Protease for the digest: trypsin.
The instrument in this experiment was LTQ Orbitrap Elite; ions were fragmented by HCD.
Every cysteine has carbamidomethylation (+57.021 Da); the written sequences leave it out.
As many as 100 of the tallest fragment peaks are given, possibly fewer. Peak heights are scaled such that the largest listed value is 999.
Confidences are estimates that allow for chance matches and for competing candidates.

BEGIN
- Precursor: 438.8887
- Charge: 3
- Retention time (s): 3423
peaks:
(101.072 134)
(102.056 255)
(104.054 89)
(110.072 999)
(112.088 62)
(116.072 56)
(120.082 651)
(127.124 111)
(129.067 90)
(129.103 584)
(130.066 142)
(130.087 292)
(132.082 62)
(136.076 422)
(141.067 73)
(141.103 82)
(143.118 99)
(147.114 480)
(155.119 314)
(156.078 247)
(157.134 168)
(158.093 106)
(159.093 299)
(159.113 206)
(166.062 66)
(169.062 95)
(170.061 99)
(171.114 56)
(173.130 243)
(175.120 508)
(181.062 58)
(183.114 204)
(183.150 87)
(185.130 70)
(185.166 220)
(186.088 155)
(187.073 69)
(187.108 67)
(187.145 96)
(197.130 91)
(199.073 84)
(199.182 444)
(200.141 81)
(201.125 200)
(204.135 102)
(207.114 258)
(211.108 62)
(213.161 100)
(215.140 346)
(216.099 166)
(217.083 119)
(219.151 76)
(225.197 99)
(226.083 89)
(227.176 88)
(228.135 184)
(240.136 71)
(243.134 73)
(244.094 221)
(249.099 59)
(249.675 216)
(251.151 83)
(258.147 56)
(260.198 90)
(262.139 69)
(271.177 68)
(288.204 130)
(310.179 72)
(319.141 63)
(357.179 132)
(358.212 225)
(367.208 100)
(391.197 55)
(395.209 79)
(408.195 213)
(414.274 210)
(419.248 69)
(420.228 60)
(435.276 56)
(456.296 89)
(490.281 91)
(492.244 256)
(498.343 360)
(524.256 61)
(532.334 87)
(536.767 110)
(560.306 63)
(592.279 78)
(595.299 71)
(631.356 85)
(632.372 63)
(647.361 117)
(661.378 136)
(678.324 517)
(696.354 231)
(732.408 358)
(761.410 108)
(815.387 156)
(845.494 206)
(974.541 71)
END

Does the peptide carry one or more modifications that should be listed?
No modifications to list.

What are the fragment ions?
  102.06 imm E
  110.07 imm H
  112.09 imm R-NH3
  158.09 y1-NH3
  159.09 imm W
  175.12 y1
  215.14 a2
  240.14 int. GSL-H2O
  243.13 b2
  258.15 int. GSL
  391.20 y3
  395.21 int. GSLH
  408.20 y6++
  492.24 y4
  536.77 y9++
  592.28 y10-H2O++
  678.32 y5
  815.39 y6

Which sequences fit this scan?
LEGSLHWTSER
Estimated confidence: firm, 99%